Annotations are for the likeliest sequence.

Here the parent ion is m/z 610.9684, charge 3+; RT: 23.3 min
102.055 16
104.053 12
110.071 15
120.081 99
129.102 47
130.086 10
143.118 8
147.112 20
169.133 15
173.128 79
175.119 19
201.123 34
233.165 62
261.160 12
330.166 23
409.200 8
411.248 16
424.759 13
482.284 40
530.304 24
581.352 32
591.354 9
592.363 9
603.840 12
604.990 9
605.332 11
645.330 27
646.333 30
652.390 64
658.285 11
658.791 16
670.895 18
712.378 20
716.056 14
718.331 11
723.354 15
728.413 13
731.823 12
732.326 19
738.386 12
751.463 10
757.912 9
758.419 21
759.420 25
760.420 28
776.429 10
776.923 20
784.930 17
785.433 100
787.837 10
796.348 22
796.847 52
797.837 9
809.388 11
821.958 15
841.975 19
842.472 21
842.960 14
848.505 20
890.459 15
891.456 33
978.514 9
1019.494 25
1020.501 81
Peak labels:
175.12,y1+ +R
409.20,y6++
723.35,y12++
809.39,y14++ +GD
738.39,b8+
411.25,y3-NH3+
102.06,immonium E
104.05,immonium M
120.08,immonium F
What it could be:
1) GRGDAPLAFEMEERPR [90%]
Modified residues: none
Share of listed intensity explained: 14%
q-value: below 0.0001
Protein match: DUF4175 domain-containing protein (Amuc_1163, B2URA3)
Position in protein: 334-349
Precursor neutral mass: 1829.883 Da
Looks chimeric with: MNKAFEEHSPSGFEPVAVAVHR, charge 4, m/z 610.55; its peaks: y4+ 482.28, y5+ 581.35, y6+ 652.39, y8+ 848.51

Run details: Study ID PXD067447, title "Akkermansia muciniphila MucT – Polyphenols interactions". Sampled organism(s): Akkermansia muciniphila ATCC BAA-835. Recorded for this sample: strain: MucT (ATCC BAA-835); material: cells; medium: basal medium; treatment: vehicle control; time: 21 h. Proteolytic enzyme: trypsin. Data were collected with HCD fragmentation on Orbitrap Exploris 480.